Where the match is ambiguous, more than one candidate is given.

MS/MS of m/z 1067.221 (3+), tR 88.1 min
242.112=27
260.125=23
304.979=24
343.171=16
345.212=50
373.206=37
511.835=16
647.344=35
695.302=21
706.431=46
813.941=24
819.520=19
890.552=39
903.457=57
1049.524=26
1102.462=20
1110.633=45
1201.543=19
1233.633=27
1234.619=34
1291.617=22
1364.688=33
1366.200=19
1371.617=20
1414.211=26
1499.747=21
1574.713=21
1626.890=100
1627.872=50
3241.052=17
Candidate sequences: {"TTGIVFDSGDGVSHTVPIYE[Methyl]GYALPHAILR": 0.35, "another sequence or form": 0.65}
Measured neutral mass: 3198.641 Da
What each peak is:
242.112 b3-18
260.125 b3
345.212 a4
373.206 b4
706.431 y6
813.941 y14^2
819.520 y7
890.552 y8
1110.633 y10
1233.633 y23^2
1364.688 y25^2
1414.211 y26^2
1626.890 y14

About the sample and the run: Digest: trypsin. Instrument: Q Exactive HF-X, HCD.